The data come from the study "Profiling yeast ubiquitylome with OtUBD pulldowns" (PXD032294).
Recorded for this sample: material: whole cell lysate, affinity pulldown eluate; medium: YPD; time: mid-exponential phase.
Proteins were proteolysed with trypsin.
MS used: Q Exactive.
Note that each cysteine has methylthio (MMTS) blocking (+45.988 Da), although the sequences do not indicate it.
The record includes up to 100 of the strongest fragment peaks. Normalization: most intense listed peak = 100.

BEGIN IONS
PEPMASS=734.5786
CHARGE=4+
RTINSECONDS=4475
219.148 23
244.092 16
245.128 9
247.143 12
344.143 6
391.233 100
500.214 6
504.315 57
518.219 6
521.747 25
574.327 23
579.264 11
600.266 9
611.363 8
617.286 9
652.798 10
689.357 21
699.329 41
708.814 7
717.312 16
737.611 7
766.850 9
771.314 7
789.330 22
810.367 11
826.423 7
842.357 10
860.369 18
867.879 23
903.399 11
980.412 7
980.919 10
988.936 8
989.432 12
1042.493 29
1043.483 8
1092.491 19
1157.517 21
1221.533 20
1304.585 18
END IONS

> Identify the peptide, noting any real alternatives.
TSQSNVGDAVGNADSVEFN[+0.9840]SEHDSPSKR (prob. 99%)

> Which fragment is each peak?
m/z 244.092: internal GDA
m/z 500.214: b5-H2O
m/z 518.219: b5
m/z 521.747: y9^2
m/z 574.327: y5
m/z 579.264: y10^2
m/z 600.266: b6-NH3
m/z 617.286: b6
m/z 652.798: y11^2
m/z 689.357: y6
m/z 708.814: y12-NH3^2
m/z 717.312: y12^2
m/z 766.850: y13^2
m/z 771.314: b8-H2O
m/z 789.330: b8
m/z 810.367: y14^2
m/z 826.423: y7
m/z 842.357: b9-H2O
m/z 860.369: b9
m/z 867.879: y15^2
m/z 903.399: y16^2
m/z 980.412: y18-NH3^2
m/z 980.919: y18-NH3^2 M+1
m/z 988.936: y18^2
m/z 989.432: y18^2 M+1
m/z 1042.493: y9
m/z 1157.517: y10
m/z 1304.585: y11

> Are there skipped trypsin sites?
Yes, 1; the enzyme did not cut after K27.